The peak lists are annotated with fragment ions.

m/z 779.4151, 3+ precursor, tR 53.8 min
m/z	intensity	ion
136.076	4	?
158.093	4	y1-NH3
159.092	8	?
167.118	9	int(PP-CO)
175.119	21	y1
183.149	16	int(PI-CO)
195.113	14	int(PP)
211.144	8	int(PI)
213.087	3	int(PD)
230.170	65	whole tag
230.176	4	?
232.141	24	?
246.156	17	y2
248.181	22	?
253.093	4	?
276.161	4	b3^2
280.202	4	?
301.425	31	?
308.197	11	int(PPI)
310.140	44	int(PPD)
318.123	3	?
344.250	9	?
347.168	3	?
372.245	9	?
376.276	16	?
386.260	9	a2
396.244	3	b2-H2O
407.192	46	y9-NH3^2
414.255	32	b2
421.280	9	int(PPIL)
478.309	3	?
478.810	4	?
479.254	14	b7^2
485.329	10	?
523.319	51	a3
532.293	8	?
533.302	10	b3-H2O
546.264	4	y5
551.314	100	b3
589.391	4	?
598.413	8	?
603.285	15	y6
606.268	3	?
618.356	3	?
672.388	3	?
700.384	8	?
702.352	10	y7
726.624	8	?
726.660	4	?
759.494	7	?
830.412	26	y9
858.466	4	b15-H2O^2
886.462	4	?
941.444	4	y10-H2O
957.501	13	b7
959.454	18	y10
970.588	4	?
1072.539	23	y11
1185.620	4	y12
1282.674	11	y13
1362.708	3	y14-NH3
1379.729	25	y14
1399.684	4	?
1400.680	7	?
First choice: (tmt)-PSHPPPDPPILEGAVGGNEAR (almost certain)
Mods: a TMT 6/10/11-plex tag on the N-terminus
Formula: C100[13C]4H163N28[15N]O32
Theoretical neutral mass: 2335.2123 Da
Precursor mass error: +4.8 ppm
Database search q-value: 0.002
Taxon: Mus musculus
Neutral mass: 2335.223 Da
Stretches of unproven order: P1-S2, P4-D7, G13-A14, G17-E19

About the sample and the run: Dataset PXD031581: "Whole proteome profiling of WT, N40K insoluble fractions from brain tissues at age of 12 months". The sample was prepared from Mus musculus. Sample conditions: run type: fraction series; material: hippocampus; time: 12 months of age; extract: RIPA-insoluble fraction (8 M urea, 2% SDS); tmt mix: wild type and N40K transgenic; fraction: 28. Proteins were digested with trypsin. Fragmentation by HCD; spectra measured on Q Exactive HF.